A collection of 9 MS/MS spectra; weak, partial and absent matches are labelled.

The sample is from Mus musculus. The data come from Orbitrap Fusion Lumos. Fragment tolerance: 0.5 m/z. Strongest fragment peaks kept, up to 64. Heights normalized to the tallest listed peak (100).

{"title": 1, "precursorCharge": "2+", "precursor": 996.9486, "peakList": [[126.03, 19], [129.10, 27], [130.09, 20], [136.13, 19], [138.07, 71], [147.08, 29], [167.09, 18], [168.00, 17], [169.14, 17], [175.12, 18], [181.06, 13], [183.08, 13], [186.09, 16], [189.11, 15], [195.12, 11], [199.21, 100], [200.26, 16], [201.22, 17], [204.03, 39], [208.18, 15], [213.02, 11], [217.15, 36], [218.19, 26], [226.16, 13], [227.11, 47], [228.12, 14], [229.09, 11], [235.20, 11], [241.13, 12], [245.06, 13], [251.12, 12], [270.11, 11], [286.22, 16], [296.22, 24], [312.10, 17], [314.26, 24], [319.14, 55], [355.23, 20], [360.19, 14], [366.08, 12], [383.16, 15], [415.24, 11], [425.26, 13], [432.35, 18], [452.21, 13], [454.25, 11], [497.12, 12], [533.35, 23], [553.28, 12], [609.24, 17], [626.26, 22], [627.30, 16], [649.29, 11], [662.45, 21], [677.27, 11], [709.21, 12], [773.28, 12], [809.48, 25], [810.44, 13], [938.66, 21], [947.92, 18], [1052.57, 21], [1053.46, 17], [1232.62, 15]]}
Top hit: LISESS[Phospho]PM[Oxidation]NEFETLTAK
Estimated probability: 0.80
Lower-ranked matches: LISES[Phospho]SPM[Oxidation]NEFETLTAK - 0.15
Too few site-determining ions to place the modification firmly.
From protein: Kinesin-like protein KIF21A (Kif21a, Q9QXL2)
Protein positions: 253-269
Observed mass: 1991.883 Da
What each peak is for the first candidate: {"y1 +K": 147.08, "y2 +A": 218.19, "y3 +T": 319.14, "y4 +L": 432.35, "y5 +T": 533.35, "y6 +E": 662.45, "y7 +F": 809.48, "y8 +E": 938.66, "y9 +N": 1052.57, "b2 +LI": 227.11, "b3 +S": 314.26, "y1-H2O": 129.10, "b3-H2O": 296.22, "b4-H2O": 425.26, "a2": 199.21, "a3": 286.22, "a4 or y4-NH3": 415.24, "p-H3PO4^2": 947.92, "y7+i": 810.44, "y9+i": 1053.46}

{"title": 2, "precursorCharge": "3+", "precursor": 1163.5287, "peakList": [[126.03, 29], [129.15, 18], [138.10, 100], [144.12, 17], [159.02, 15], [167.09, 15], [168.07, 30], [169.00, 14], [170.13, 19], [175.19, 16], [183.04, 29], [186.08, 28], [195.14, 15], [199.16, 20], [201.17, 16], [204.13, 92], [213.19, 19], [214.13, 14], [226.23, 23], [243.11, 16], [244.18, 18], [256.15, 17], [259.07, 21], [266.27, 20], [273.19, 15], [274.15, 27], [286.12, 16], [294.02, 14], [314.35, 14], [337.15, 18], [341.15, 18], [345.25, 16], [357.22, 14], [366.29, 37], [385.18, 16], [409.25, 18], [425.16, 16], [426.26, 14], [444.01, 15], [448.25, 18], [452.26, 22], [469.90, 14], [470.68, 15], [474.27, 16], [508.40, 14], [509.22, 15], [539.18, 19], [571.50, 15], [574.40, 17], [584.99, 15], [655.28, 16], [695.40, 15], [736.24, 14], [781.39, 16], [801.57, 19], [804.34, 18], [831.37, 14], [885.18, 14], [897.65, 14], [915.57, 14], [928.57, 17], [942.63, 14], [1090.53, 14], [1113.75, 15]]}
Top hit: no confident match
Observed mass: 3487.564 Da

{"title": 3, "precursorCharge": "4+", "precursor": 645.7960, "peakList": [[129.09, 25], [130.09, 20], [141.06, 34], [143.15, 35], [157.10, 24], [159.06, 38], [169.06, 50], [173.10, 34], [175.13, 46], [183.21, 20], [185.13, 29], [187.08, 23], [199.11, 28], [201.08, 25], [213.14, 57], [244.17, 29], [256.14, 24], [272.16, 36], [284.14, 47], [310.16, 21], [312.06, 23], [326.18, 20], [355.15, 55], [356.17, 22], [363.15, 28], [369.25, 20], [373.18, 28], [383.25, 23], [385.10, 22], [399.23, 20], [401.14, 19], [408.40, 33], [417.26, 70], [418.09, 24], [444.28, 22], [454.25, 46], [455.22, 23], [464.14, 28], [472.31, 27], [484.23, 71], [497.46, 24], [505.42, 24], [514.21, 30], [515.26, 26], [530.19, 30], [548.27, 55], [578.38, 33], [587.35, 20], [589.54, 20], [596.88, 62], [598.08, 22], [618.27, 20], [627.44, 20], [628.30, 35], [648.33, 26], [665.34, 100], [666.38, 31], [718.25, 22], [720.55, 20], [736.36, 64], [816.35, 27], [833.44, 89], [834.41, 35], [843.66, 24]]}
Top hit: no peptide assigned
Observed mass: 2579.155 Da

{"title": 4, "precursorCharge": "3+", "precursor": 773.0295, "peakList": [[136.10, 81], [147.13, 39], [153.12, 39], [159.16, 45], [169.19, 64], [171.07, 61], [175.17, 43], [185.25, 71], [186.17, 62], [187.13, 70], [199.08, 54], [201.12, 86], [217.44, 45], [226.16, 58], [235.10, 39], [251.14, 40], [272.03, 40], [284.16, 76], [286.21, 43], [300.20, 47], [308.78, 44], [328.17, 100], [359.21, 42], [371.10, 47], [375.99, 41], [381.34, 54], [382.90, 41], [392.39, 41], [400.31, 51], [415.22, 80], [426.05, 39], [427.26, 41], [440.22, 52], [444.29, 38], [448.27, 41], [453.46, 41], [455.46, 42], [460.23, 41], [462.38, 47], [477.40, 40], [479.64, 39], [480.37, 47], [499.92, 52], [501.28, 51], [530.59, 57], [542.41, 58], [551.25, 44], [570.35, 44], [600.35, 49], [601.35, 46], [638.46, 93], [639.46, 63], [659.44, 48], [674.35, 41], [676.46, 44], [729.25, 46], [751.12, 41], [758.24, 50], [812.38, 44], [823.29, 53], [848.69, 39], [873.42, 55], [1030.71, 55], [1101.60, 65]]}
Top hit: unknown
Observed mass: 2316.067 Da

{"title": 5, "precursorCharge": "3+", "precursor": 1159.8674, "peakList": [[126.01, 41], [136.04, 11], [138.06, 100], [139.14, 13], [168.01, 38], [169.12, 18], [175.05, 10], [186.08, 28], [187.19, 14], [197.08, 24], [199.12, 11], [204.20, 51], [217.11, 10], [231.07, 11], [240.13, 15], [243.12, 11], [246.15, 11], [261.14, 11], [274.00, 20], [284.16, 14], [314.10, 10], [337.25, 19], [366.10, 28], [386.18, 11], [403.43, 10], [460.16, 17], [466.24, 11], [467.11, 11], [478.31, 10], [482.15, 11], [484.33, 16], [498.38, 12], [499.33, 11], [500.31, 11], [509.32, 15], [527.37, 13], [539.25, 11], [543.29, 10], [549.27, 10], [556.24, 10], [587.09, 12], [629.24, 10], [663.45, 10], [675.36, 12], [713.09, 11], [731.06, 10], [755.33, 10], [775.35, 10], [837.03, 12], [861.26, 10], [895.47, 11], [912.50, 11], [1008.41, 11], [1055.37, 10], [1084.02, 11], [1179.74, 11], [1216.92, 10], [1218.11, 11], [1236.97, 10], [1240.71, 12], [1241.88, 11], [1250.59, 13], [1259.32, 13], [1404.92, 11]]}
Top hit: unidentified
Observed mass: 3476.580 Da

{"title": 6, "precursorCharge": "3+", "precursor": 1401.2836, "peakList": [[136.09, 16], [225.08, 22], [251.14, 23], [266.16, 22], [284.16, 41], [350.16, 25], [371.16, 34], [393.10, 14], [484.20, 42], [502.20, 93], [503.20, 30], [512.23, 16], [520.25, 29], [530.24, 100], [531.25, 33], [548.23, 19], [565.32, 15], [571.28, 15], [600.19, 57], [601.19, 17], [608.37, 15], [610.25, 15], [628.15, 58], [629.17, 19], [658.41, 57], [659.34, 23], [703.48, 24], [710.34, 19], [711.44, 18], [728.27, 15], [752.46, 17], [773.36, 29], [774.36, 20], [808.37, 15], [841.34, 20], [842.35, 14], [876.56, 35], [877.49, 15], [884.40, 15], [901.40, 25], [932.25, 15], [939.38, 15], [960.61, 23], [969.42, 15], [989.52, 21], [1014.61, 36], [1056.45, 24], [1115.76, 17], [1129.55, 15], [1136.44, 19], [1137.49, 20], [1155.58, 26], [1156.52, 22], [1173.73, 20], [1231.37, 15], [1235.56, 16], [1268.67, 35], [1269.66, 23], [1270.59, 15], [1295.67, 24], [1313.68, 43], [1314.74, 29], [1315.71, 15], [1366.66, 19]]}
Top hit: [Gln->pyro-Glu]-QS[Phospho]PDHPTLGASVLHITENGPTEVDYS[Phospho]PSDIQDSSLSHK
Estimated probability: 0.80
Lower-ranked matches: [Gln->pyro-Glu]-QS[Phospho]PDHPTLGASVLHITENGPT[Phospho]EVDYSPSDIQDSSLSHK - 0.05
Too few site-determining ions to place the modification firmly.
From protein: Microtubule-associated protein 1B (Map1b, P14873)
Protein positions: 1661-1698
Observed mass: 4200.829 Da
What each peak is for the first candidate: {"y2 +HK": 284.16, "y3 +S": 371.16, "y4 +L": 484.20, "y5 +S": 571.28, "y6 +S": 658.41, "y7 +D": 773.36, "y8 +Q": 901.40, "y9 +I": 1014.61, "y10 +D": 1129.55, "y10^2": 565.32, "y12 +PS": 1313.68, "b5": 628.15, "b8 +PTL": 939.38, "b13": 1366.66, "b14^2 +H": 752.46, "y2-H2O": 266.16, "y8-NH3": 884.40, "y12-H2O": 1295.67, "b4-H3PO4": 393.10, "b5-H3PO4": 530.24, "b7-H3PO4": 728.27, "b8-H3PO4": 841.34, "b10-H3PO4": 969.42, "b11-H3PO4": 1056.45, "b11-H2O": 1136.44, "b12-H3PO4": 1155.58, "b12-H2O": 1235.56, "b13-H3PO4": 1268.67, "b14-H3PO4^2": 703.48, "b19-H3PO4^2": 960.61, "b23-H3PO4^2": 1173.73, "a5": 600.19, "immonium Y": 136.09, "b5-H3PO4+i": 531.25, "b5+i": 629.17, "y6+i": 659.34, "b12-H3PO4+i": 1156.52, "b13-H3PO4+i": 1269.66, "y12+i": 1314.74}

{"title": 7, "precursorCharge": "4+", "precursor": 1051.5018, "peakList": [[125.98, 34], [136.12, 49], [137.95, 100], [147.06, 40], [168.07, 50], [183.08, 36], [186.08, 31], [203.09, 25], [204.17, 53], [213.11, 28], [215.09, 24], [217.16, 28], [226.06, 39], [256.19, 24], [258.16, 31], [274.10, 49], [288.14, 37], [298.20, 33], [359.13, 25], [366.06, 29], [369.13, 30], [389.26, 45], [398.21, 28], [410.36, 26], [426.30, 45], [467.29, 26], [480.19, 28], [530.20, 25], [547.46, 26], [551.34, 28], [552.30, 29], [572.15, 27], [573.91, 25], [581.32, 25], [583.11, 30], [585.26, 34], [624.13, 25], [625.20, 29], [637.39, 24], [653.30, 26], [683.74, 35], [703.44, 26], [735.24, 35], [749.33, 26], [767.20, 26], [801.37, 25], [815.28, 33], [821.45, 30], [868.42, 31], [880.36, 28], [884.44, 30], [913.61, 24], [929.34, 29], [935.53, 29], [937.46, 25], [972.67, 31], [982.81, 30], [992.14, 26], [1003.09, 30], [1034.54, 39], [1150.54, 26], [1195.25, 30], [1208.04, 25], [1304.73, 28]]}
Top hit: no reliable match
Observed mass: 4201.978 Da

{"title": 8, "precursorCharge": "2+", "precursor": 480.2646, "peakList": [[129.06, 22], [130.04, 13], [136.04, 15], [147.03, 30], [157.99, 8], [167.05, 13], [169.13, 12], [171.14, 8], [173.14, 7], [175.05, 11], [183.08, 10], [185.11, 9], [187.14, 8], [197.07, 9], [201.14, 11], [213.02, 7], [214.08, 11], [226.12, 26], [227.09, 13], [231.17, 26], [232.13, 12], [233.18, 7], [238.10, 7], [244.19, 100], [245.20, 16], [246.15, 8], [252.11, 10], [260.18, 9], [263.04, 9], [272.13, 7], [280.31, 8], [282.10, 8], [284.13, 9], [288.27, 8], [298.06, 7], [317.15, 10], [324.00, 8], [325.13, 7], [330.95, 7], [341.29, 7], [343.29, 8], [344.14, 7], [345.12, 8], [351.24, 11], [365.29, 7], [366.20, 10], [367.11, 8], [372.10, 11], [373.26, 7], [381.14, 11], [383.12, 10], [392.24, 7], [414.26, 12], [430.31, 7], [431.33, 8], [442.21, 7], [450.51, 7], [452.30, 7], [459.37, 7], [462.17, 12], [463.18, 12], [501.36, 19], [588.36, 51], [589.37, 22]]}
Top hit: unassigned
Observed mass: 958.515 Da

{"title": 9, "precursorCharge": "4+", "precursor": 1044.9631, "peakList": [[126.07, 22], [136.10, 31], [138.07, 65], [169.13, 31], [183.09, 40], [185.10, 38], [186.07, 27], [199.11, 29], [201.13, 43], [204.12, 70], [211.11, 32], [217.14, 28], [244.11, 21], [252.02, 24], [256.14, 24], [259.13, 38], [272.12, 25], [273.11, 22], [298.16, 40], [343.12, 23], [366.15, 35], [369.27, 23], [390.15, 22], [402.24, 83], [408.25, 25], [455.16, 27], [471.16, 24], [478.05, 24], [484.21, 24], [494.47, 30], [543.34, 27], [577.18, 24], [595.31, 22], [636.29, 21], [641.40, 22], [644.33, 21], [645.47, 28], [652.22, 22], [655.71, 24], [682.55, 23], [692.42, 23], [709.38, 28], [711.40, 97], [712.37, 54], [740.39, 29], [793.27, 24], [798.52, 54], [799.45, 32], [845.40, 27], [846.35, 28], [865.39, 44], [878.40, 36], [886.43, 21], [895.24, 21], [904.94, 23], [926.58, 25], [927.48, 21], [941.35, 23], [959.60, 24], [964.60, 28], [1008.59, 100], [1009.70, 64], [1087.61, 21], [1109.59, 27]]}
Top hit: none found
Observed mass: 4175.823 Da